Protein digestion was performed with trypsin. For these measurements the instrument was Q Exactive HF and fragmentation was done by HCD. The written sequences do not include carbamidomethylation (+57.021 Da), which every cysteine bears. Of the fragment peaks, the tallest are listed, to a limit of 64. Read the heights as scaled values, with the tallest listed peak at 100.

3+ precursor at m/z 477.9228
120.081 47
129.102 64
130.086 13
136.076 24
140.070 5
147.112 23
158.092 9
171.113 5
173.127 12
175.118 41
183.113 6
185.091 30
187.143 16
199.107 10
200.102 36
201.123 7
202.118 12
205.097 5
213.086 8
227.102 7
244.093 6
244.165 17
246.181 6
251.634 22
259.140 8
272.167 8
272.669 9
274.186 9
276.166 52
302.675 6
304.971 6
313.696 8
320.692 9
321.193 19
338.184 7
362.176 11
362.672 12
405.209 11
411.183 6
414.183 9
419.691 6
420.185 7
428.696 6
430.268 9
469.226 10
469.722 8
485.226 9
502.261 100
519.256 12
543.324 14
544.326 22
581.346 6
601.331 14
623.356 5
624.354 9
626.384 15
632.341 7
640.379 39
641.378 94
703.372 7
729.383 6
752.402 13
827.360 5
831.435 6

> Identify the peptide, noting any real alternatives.
FKQDIAQVPETR (confidence 0.99)

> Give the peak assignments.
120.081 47 imm(F)
129.102 64 ?
130.086 13 ?
136.076 24 ?
140.070 5 ?
147.112 23 ?
158.092 9 y1-NH3
171.113 5 ?
173.127 12 ?
175.118 41 y1
183.113 6 ?
185.091 30 ?
187.143 16 ?
199.107 10 ?
200.102 36 ?
201.123 7 ?
202.118 12 ?
205.097 5 ?
213.086 8 ?
227.102 7 ?
244.093 6 ?
244.165 17 ?
246.181 6 ?
251.634 22 y4++
259.140 8 b2-NH3
272.167 8 ?
272.669 9 ?
274.186 9 ?
276.166 52 b2
302.675 6 ?
304.971 6 ?
313.696 8 ?
320.692 9 ?
321.193 19 ?
338.184 7 ?
362.176 11 ?
362.672 12 ?
405.209 11 y3
411.183 6 ?
414.183 9 ?
419.691 6 ?
420.185 7 ?
428.696 6 ?
430.268 9 ?
469.226 10 ?
469.722 8 ?
485.226 9 ?
502.261 100 y4
519.256 12 b4
543.324 14 ?
544.326 22 ?
581.346 6 ?
601.331 14 y5
623.356 5 ?
624.354 9 ?
626.384 15 ?
632.341 7 b5
640.379 39 ?
641.378 94 ?
703.372 7 b6
729.383 6 y6
752.402 13 ?
827.360 5 ?
831.435 6 b7

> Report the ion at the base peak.
m/z 502.261 is identified as y4, representing the last 4 residues (PETR), charge 1+.